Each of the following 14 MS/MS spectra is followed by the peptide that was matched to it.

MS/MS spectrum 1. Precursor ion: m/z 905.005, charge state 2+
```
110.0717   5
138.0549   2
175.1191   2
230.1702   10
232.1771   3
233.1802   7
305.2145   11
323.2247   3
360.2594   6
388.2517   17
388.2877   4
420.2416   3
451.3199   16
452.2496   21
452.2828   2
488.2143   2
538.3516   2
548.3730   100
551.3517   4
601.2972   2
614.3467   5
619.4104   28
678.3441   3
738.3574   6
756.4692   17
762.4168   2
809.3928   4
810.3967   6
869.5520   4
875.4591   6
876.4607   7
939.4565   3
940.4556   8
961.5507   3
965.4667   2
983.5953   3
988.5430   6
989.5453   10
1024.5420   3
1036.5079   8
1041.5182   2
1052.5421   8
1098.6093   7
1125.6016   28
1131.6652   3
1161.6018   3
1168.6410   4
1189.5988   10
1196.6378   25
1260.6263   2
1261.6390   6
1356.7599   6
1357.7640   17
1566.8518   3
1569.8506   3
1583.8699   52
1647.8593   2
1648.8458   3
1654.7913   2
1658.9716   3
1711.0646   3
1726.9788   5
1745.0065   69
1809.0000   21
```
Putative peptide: (tmtpro)-M(ox)PEFNIHAPK(tmtpro) at M+1 - 0.99
Stretches of unproven order: P2-E3
Peak labels:
110.0717  imm H
305.2145  cleaved tag
451.3199  y1
452.2496  b1
488.2143  internal-PEFN
548.3730  y2
601.2972  internal-PEFNI
614.3467  b3-CH4SO
619.4104  y3
678.3441  b3
738.3574  internal-PEFNIH
756.4692  y4
869.5520  y5
875.4591  b5-CH4SO
876.4607  b5-CH4SO M+1
939.4565  b5
940.4556  b5 M+1
983.5953  y6
988.5430  b6-CH4SO
989.5453  b6-CH4SO M+1
1024.5420  a6
1052.5421  b6
1125.6016  b7-CH4SO
1161.6018  a7
1189.5988  b7
1196.6378  b8-CH4SO
1260.6263  b8
1261.6390  b8 M+1
1356.7599  y9
1357.7640  y9 M+1

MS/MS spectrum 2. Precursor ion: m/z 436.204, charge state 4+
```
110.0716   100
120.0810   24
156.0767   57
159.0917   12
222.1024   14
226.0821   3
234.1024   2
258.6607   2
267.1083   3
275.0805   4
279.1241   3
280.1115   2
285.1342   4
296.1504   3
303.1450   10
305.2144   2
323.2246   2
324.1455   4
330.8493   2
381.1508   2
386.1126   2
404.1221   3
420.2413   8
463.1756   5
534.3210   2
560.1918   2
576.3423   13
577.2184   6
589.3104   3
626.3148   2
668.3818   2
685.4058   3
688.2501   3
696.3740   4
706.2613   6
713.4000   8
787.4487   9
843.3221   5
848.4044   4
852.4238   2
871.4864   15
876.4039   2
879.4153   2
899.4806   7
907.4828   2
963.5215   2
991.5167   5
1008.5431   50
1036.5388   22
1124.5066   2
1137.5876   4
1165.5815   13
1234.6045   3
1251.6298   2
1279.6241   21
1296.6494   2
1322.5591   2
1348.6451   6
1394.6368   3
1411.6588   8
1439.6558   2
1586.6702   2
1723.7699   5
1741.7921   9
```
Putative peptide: (tmtpro)-DRHWHENC(cam)FH - 0.99
Stretches of unproven order: none
Peak labels:
110.0716  imm H
120.0810  imm F
156.0767  y1
159.0917  imm W
267.1083  internal-HE
275.0805  internal-NC(cam)
285.1342  y2-H2O
296.1504  internal-HW-CO
303.1450  y2
305.2144  cleaved tag
324.1455  internal-HW
381.1508  internal-HEN
386.1126  internal-ENC(cam)-H2O
404.1221  internal-ENC(cam)
420.2413  b1
463.1756  y3
560.1918  y4-NH3
576.3423  b2
577.2184  y4
685.4058  a3
688.2501  y5-H2O
696.3740  b3-NH3
706.2613  y5
713.4000  b3
843.3221  y6
871.4864  a4
899.4806  b4
1008.5431  a5
1036.5388  b5
1137.5876  a6
1165.5815  b6
1251.6298  a7
1279.6241  b7
1322.5591  y9
1411.6588  a8
1439.6558  b8
1741.7921  prec

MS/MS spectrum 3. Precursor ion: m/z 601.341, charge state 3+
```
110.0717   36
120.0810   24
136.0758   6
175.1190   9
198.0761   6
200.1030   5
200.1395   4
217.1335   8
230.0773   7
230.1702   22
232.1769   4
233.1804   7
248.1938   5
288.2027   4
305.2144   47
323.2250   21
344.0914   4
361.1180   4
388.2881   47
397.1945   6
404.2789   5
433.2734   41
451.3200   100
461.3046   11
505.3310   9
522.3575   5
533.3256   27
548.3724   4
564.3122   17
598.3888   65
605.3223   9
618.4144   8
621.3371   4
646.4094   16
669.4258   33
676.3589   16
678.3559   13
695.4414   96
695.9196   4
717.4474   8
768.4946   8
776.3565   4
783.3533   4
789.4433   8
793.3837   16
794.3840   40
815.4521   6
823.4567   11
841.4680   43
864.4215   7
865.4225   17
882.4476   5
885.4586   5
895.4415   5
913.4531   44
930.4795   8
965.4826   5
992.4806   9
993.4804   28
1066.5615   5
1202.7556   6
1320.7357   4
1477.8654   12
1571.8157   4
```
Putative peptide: (tmtpro)-QMNDAQIPFK(tmtpro) at M+2 - 0.99
Stretches of unproven order: none
Peak labels:
120.0810  imm F
305.2144  cleaved tag
361.1180  internal-MND
433.2734  b1
451.3200  y1
564.3122  b2
598.3888  y2
678.3559  b3
695.4414  y3
776.3565  b4-NH3
793.3837  b4
794.3840  b4 M+1
864.4215  b5
865.4225  b5 M+1
992.4806  b6
993.4804  b6 M+1

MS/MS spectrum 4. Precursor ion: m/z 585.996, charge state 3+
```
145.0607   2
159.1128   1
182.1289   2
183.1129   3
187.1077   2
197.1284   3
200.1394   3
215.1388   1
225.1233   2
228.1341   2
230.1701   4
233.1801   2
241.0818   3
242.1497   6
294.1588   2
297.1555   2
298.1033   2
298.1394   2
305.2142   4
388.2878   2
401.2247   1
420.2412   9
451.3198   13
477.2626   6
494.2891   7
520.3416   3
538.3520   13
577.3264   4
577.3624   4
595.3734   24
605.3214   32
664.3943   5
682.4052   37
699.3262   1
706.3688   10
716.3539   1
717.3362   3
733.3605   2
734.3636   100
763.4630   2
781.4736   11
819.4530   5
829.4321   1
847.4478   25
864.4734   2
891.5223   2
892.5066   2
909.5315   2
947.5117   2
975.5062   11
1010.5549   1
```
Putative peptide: (tmtpro)-N(deam)GQEIQVSGSK(tmtpro) - 0.99
Stretches of unproven order: none
Peak labels:
145.0607  internal-SG
159.1128  internal-VS-CO
187.1077  internal-VS
200.1394  internal-QV-CO
228.1341  internal-QV
242.1497  internal-IQ
305.2142  cleaved tag
420.2412  b1
451.3198  y1
477.2626  b2
520.3416  y2-H2O
538.3520  y2
577.3264  a3
577.3624  y3-H2O
595.3734  y3
605.3214  b3
664.3943  y4-H2O
682.4052  y4
706.3688  a4
716.3539  b4-H2O
717.3362  b4-NH3
734.3636  b4
763.4630  y5-H2O
781.4736  y5
819.4530  a5
829.4321  b5-H2O
847.4478  b5
891.5223  y6-H2O
892.5066  y6-NH3
909.5315  y6
947.5117  a6
975.5062  b6

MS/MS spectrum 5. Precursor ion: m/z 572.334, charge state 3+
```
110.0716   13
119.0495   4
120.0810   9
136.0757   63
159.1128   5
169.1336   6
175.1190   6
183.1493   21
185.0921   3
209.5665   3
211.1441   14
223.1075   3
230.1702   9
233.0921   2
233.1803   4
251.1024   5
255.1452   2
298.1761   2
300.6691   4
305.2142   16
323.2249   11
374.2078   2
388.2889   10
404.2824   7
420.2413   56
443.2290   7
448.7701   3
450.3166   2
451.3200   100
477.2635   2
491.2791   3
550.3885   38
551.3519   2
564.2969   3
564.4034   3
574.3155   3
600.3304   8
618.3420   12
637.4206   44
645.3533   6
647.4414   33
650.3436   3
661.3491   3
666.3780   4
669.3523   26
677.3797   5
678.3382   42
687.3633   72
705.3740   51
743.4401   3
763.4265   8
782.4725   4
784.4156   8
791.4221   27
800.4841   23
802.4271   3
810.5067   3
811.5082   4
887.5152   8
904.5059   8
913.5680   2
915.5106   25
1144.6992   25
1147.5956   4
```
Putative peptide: (tmtpro)-DGSNIIYPVK(tmtpro) at M+1 - 0.90
Stretches of unproven order: none
Peak labels:
136.0757  imm Y
305.2142  cleaved tag
374.2078  internal-IYP
420.2413  b1
451.3200  y1
477.2635  b2
550.3885  y2
564.2969  b3
647.4414  y3
650.3436  a4
678.3382  b4
763.4265  a5
791.4221  b5
810.5067  y4
811.5082  y4 M+1
904.5059  b6
1147.5956  b8-NH3

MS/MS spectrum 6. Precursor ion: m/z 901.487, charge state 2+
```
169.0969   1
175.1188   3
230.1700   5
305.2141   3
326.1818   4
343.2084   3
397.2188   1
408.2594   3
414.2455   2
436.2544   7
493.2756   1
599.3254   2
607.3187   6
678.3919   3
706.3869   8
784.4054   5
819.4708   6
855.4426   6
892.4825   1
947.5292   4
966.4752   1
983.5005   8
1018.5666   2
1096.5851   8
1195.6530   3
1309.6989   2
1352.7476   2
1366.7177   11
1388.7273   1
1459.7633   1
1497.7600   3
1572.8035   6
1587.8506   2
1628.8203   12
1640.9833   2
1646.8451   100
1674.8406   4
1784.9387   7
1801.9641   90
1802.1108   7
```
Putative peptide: (tmtpro)-MGNVIQAGQGQAPAR - 0.99
Stretches of unproven order: G8-Q9, G10-Q11, P13-A14
Peak labels:
175.1188  y1
305.2141  cleaved tag
326.1818  y3-NH3
343.2084  y3
397.2188  y4-NH3
408.2594  a1
414.2455  y4
436.2544  b1
493.2756  b2
599.3254  y6
607.3187  b3
678.3919  a4
706.3869  b4
784.4054  y8
819.4708  b5
855.4426  y9
892.4825  prec-H2O²⁺
947.5292  b6
966.4752  y10-NH3
983.5005  y10
1018.5666  b7
1096.5851  y11
1195.6530  y12
1309.6989  y13
1366.7177  y14
1388.7273  b11
1459.7633  b12
1801.9641  prec

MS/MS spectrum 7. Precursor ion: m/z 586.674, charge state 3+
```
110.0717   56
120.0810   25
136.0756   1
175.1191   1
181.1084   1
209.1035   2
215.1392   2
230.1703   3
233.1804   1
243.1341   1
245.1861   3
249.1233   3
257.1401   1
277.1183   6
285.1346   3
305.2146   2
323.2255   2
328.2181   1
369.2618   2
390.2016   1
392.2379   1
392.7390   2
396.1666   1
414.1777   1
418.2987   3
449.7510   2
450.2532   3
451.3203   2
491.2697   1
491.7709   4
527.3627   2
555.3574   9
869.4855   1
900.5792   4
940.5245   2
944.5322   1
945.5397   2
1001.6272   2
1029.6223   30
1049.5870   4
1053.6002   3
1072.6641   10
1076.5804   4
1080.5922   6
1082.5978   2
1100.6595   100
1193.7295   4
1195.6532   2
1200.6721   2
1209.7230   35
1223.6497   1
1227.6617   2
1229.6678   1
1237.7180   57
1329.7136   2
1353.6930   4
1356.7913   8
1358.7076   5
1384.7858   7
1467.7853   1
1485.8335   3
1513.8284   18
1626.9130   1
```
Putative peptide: (tmtpro)-K(tmtpro)YEAHFELL - 0.99
Stretches of unproven order: none
Peak labels:
110.0717  imm H
120.0810  imm F
136.0756  imm Y
181.1084  internal-AH-CO
209.1035  internal-AH
215.1392  internal-EL-CO
243.1341  internal-EL
245.1861  y2
249.1233  internal-FE-CO
257.1401  internal-HF-CO
277.1183  internal-FE
285.1346  internal-HF
305.2146  cleaved tag
369.2618  b1²⁺
390.2016  internal-FEL
396.1666  internal-HFE-H2O
414.1777  internal-HFE
900.5792  b2
1001.6272  a3
1029.6223  b3
1072.6641  a4
1100.6595  b4
1209.7230  a5
1237.7180  b5
1356.7913  a6
1384.7858  b6
1485.8335  a7
1513.8284  b7
1626.9130  b8

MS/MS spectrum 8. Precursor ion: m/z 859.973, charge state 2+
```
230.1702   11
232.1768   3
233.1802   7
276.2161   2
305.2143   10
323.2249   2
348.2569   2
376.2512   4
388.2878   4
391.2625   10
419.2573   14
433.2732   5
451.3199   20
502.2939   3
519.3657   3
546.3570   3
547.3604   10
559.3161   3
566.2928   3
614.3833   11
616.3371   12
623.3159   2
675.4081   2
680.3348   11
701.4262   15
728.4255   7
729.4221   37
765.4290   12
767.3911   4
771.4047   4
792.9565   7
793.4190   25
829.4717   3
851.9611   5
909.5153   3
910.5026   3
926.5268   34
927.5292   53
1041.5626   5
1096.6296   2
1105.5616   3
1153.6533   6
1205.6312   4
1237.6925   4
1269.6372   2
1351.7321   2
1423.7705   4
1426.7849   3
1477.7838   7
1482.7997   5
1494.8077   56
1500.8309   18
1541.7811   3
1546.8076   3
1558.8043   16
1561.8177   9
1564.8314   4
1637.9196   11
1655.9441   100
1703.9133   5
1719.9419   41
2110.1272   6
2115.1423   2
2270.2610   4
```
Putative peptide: (tmtpro)-NM(ox)GGIPTNYK(tmtpro) - 0.99
Stretches of unproven order: none
Peak labels:
305.2143  cleaved tag
391.2625  a1
419.2573  b1
451.3199  y1
502.2939  b2-CH4SO
559.3161  b3-CH4SO
566.2928  b2
614.3833  y2
616.3371  b4-CH4SO
623.3159  b3
680.3348  b4
728.4255  y3
729.4221  b5-CH4SO
765.4290  a5
793.4190  b5
829.4717  y4
926.5268  y5
1041.5626  b8-CH4SO
1096.6296  y7
1105.5616  b8
1153.6533  y8

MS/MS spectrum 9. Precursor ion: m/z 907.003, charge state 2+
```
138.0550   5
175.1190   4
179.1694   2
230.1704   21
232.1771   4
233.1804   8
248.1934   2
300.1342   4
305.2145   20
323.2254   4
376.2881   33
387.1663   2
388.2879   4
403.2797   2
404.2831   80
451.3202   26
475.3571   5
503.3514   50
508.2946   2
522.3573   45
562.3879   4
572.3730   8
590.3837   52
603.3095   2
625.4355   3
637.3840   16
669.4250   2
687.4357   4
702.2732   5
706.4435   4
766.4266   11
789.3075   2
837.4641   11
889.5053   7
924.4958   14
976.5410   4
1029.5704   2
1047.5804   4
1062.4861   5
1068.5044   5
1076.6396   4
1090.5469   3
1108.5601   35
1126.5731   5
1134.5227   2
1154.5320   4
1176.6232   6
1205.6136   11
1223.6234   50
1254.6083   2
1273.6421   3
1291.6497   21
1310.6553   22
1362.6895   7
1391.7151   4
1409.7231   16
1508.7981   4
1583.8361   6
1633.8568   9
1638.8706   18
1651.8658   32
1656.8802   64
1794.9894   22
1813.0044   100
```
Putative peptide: (tmtpro)-VVSPW(ox)SAEDAK(tmtpro) - 0.90
Stretches of unproven order: none
Peak labels:
300.1342  internal-PW(ox)
305.2145  cleaved tag
376.2881  a1
387.1663  internal-SPW(ox)
404.2831  b1
451.3202  y1
475.3571  a2
503.3514  b2
522.3573  y2
562.3879  a3
572.3730  b3-H2O
590.3837  b3
603.3095  y8-H2O²⁺
637.3840  y3
669.4250  b4-H2O
687.4357  b4
702.2732  internal-PW(ox)SAED
766.4266  y4
837.4641  y5
889.5053  b5
924.4958  y6
976.5410  b6
1029.5704  b7-H2O
1047.5804  b7
1108.5601  y7-H2O
1126.5731  y7
1176.6232  b8
1205.6136  y8-H2O
1223.6234  y8
1273.6421  b9-H2O
1291.6497  b9
1310.6553  y9
1362.6895  b10
1391.7151  y10-H2O
1409.7231  y10
1813.0044  prec

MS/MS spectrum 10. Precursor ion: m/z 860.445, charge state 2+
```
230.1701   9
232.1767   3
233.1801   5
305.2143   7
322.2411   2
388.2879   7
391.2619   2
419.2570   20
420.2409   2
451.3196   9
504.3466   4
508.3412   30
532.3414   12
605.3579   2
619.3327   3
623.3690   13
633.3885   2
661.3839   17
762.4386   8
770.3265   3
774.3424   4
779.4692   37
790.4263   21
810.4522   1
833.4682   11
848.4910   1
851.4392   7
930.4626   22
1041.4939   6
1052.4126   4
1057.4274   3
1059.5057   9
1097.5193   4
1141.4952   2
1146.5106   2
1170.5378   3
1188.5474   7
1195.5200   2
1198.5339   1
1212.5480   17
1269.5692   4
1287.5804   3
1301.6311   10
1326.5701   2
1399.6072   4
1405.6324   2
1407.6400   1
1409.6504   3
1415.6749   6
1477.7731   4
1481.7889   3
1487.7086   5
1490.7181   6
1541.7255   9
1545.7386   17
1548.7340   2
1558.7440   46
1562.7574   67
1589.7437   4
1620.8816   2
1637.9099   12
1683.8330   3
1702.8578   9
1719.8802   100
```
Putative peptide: (tmtpro)-NLEEC(triox)RDGK(tmtpro) - 0.90
Stretches of unproven order: none
Peak labels:
305.2143  cleaved tag
391.2619  a1
419.2570  b1
451.3196  y1
504.3466  a2
508.3412  y2
532.3414  b2
605.3579  y3-H2O
623.3690  y3
633.3885  a3
661.3839  b3
762.4386  y4-NH3
779.4692  y4
790.4263  b4
851.4392  prec-H2O²⁺
930.4626  y5
1041.4939  y6-H2O
1059.5057  y6
1097.5193  b6
1170.5378  y7-H2O
1188.5474  y7
1195.5200  b7-NH3
1212.5480  b7
1269.5692  b8
1301.6311  y8
1719.8802  prec

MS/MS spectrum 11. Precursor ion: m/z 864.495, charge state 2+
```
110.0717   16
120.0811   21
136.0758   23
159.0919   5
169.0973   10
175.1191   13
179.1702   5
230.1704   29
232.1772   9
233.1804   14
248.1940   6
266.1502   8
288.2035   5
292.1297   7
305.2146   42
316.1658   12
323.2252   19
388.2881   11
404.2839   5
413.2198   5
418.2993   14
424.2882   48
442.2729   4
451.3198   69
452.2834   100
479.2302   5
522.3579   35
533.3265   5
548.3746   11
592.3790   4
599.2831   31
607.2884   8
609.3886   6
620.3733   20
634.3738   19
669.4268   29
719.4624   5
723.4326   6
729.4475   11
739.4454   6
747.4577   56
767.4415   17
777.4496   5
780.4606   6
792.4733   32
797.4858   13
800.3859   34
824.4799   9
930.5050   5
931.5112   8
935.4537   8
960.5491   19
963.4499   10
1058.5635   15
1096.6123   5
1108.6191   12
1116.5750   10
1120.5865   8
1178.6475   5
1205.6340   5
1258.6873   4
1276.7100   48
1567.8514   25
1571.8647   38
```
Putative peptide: (tmtpro)-FPAFYQFAK(tmtpro) at M+1 - 0.99
Stretches of unproven order: none
Peak labels:
120.0811  imm F
136.0758  imm Y
305.2146  cleaved tag
316.1658  internal-PAF
424.2882  a1
451.3198  y1
452.2834  b1
479.2302  internal-PAFY
522.3579  y2
592.3790  a3
607.2884  internal-PAFYQ
620.3733  b3
669.4268  y3
739.4454  a4
767.4415  b4
780.4606  y4-NH3
797.4858  y4
930.5050  b5
931.5112  b5 M+1
960.5491  y5
1058.5635  b6
1178.6475  y7
1205.6340  b7
1258.6873  y8-NH3

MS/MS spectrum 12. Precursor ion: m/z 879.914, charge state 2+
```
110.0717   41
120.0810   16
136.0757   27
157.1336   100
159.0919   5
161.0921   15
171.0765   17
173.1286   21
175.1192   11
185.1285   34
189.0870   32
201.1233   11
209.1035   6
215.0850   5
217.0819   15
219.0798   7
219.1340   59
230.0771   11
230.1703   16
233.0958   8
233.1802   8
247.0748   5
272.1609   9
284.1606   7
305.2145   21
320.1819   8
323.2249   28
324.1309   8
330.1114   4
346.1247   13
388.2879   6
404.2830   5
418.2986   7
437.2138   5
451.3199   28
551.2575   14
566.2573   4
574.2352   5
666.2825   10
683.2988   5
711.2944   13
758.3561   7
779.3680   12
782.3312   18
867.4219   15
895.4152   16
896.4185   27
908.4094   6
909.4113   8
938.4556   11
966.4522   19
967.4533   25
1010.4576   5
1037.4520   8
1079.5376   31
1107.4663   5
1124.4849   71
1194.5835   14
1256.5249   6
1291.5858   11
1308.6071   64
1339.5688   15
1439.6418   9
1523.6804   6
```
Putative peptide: AISEELDHALNDMTSL - 0.99
Stretches of unproven order: A1-I2, E4-D7, N11-D12, S15-L16
Peak labels:
110.0717  imm H
157.1336  a2
185.1285  b2
201.1233  y2-H2O
219.1340  y2
272.1609  b3
320.1819  y3
324.1309  internal-DHA
346.1247  internal-SEE
437.2138  internal-LDHA
758.3561  b7
867.4219  a8
895.4152  b8
938.4556  a9
966.4522  b9
1079.5376  b10
1291.5858  b12-NH3
1308.6071  b12
1439.6418  b13
1523.6804  b14-NH3

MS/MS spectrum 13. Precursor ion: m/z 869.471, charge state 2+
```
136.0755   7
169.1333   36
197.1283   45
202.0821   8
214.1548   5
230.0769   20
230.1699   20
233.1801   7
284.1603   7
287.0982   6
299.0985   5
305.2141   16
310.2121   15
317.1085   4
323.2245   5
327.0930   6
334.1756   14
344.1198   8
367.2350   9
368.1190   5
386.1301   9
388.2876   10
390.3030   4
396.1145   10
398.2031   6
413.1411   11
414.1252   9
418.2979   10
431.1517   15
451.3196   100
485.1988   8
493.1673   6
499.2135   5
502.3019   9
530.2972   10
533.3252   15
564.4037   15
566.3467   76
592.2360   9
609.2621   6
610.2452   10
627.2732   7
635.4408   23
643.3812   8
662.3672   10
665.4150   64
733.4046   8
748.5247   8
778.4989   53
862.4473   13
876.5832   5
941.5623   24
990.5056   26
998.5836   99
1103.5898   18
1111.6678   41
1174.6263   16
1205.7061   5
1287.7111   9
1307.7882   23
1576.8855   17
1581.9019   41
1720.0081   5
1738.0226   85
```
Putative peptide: NDGGSPVIGYLVDK(tmtpro) - 0.99
Stretches of unproven order: N1-D2, P6-V7
Peak labels:
136.0755  imm Y
169.1333  internal-PV-CO
197.1283  internal-PV
202.0821  a2
230.0769  b2
284.1603  internal-SPV
287.0982  b3
305.2141  cleaved tag
310.2121  internal-PVI
317.1085  internal-DGGS
327.0930  b4-NH3
334.1756  internal-IGY
344.1198  b4
367.2350  internal-PVIG
413.1411  b5-H2O
414.1252  b5-NH3
431.1517  b5
451.3196  y1
530.2972  internal-PVIGY
566.3467  y2
609.2621  b7-H2O
610.2452  b7-NH3
627.2732  b7
643.3812  internal-PVIGYL
665.4150  y3
778.4989  y4
941.5623  y5
998.5836  y6
1111.6678  y7
1307.7882  y9

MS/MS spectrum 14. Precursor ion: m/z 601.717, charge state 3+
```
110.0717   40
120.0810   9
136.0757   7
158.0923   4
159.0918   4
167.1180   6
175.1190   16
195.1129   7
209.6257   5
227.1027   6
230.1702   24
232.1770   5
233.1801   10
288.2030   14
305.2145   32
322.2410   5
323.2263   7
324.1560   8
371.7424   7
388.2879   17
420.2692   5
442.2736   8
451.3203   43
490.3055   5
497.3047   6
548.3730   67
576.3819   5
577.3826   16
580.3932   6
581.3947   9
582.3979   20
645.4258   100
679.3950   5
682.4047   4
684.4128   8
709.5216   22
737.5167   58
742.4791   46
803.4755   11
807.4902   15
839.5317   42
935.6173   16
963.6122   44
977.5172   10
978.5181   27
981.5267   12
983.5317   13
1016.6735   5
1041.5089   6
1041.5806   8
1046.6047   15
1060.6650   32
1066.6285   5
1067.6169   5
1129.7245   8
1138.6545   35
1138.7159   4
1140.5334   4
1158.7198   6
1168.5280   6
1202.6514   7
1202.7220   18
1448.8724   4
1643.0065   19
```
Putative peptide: (tmtpro)-K(tmtpro)PEPPPPK(tmtpro) at M+1 - 0.99
Stretches of unproven order: P2-E3
Peak labels:
167.1180  internal-PP-CO
195.1129  internal-PP
227.1027  internal-PE
305.2145  cleaved tag
324.1560  internal-PEP
371.7424  y4²⁺
420.2692  y5²⁺
451.3203  y1
548.3730  y2
645.4258  y3
709.5216  a1
737.5167  b1
742.4791  y4
839.5317  y5
935.6173  a3
963.6122  b3
1060.6650  b4

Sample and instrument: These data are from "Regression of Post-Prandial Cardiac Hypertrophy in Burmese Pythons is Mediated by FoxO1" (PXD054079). Sample species: Python bivittatus. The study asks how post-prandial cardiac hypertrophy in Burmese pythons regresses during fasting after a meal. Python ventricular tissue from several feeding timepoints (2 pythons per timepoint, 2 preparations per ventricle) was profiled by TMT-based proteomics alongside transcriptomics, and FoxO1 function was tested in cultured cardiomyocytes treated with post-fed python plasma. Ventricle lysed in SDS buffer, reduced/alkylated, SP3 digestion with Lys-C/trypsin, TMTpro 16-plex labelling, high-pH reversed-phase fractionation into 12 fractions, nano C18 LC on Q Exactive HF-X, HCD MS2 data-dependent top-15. Peptides were produced with trypsin as the protease. Acquisition instrument: Q Exactive HF-X. Peaks come from MaxQuant's processed lists, in which most multiply charged fragments are given as 1+.